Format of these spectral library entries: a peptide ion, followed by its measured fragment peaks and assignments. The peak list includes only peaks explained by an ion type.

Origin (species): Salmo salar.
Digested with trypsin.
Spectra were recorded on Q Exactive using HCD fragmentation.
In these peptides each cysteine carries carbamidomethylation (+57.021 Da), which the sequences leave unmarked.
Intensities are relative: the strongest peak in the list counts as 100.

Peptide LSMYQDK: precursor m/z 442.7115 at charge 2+
peak 101.071 / 16 [Q immonium]
peak 104.053 / 34 [M immonium]
peak 129.102 / 18 [y1-H2O+]
peak 130.086 / 11 [y1-NH3+]
peak 136.075 / 56 [Y immonium]
peak 147.112 / 25 [y1+]
peak 173.128 / 100 [a2+]
peak 191.083 / 19 [SM-CO internal]
peak 201.123 / 42 [b2+]
peak 219.079 / 21 [SM internal]
peak 244.093 / 15 [QD internal]
peak 262.139 / 51 [y2+]
peak 267.116 / 17 [MY-CO internal]
peak 292.128 / 31 [YQ internal]
peak 295.110 / 9 [MY internal]
peak 372.185 / 22 [y3-H2O+]
peak 373.170 / 42 [y3-NH3+]
peak 390.196 / 31 [y3+]
peak 407.153 / 39 [YQD internal]
peak 553.260 / 70 [y4+]
peak 684.301 / 51 [y5+]
peak 754.308 / 10 [y6-NH3+]
peak 771.331 / 84 [y6+]
Match probability: 99%

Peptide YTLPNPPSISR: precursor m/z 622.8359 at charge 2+
peak 136.076 / 26 [Y immonium]
peak 157.097 / 2 [PS-CO internal]
peak 167.081 / 14 [PS-H2O internal]
peak 175.119 / 7 [y1+]
peak 183.149 / 5 [LP-CO internal]
peak 184.108 / 18 [PN-CO internal]
peak 185.093 / 2 [PS internal]
peak 211.144 / 3 [LP internal]
peak 212.103 / 70 [PN internal]
peak 237.123 / 23 [a2+]
peak 247.108 / 77 [b2-H2O+]
peak 262.151 / 5 [y2+]
peak 265.118 / 19 [b2+]
peak 280.162 / 10 [y5++]
peak 309.157 / 2 [PNP internal]
peak 325.188 / 3 [LPN internal]
peak 328.690 / 86 [y6++]
peak 360.191 / 16 [b3-H2O+]
peak 385.710 / 5 [y7++]
peak 395.225 / 2 [PPSI internal]
peak 425.727 / 3 [y8-NH3++]
peak 434.237 / 25 [y8++]
peak 462.264 / 5 [y4+]
peak 482.259 / 2 [PPSIS internal]
peak 490.779 / 5 [y9++]
peak 559.320 / 25 [y5+]
peak 638.360 / 5 [y6-H2O+]
peak 639.344 / 7 [y6-NH3+]
peak 656.372 / 100 [y6+]
peak 770.414 / 16 [y7+]
peak 867.467 / 96 [y8+]
peak 980.545 / 4 [y9+]
Match probability: 99%

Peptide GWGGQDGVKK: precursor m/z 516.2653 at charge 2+
peak 101.071 / 3 [Q immonium]
peak 101.107 / 2 [K immonium]
peak 129.102 / 39 [y1-H2O+]
peak 130.086 / 10 [y1-NH3+]
peak 147.112 / 19 [y1+]
peak 159.091 / 11 [W immonium]
peak 186.086 / 3 [GQ internal]
peak 216.112 / 100 [a2+]
peak 228.170 / 3 [VK internal]
peak 243.109 / 4 [GGQ internal]
peak 244.107 / 48 [b2+]
peak 257.196 / 5 [y2-H2O+]
peak 272.123 / 4 [DGV internal]
peak 275.207 / 22 [y2+]
peak 285.191 / 2 [GVK internal]
peak 301.124 / 2 [b3+]
peak 358.136 / 5 [GGQD internal]
peak 374.273 / 2 [y3+]
peak 386.206 / 2 [y8-NH3++]
peak 394.714 / 10 [y8++]
peak 431.296 / 20 [y4+]
peak 479.241 / 6 [y9-NH3++]
peak 487.752 / 4 [y9++]
peak 546.321 / 8 [y5+]
peak 731.403 / 13 [y7+]
peak 770.406 / 4 [y8-H2O+]
peak 788.423 / 91 [y8+]
Match probability: 99%